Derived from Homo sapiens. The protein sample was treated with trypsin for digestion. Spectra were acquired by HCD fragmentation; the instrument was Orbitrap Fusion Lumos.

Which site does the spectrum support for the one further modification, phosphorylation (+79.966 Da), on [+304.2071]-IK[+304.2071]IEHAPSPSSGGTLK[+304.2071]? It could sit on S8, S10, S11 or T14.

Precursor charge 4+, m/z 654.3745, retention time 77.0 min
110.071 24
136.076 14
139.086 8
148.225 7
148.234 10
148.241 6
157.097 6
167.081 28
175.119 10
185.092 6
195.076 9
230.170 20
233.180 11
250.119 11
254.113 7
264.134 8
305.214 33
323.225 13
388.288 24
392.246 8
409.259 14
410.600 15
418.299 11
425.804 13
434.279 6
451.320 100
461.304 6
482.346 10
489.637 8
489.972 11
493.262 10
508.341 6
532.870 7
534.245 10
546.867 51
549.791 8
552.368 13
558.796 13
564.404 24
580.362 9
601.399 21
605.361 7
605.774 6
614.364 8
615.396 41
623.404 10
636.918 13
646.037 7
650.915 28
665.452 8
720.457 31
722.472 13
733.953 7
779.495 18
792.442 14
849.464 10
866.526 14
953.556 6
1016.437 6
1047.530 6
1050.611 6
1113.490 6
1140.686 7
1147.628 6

Modified at S8: [+304.2071]-IK[+304.2071]IEHAPS[+79.9663]PSSGGTLK[+304.2071]. With the modification on S8 there is a fit to y7 at 953.556 and y8 at 1050.611; with it on S10 there is not. Compatible with y6 at 866.526, y7 at 953.556 and y8 at 1050.611: S8. Not compatible: S11. Placement on S8 fits y4 at 722.472, y5 at 779.495 and y6 at 866.526; placement on T14 does not.

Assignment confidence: 99%
Assigned peaks: 110.07: imm H | 157.10: PS-CO internal | 167.08: PS-H2O internal | 185.09: PS internal | 305.21: intact tag | 410.60: b5^3 | 418.30: b1 | 425.80: b2^2 | 434.28: b6^3 | 451.32: y1 | 482.35: b3^2 | 546.87: b4^2 | 564.40: y2 | 615.40: b5^2 | 650.92: b6^2 | 665.45: y3 | 722.47: y4 | 733.95: b8-H3PO4^2 | 779.50: y5 | 866.53: y6 | 953.56: y7 | 1050.61: y8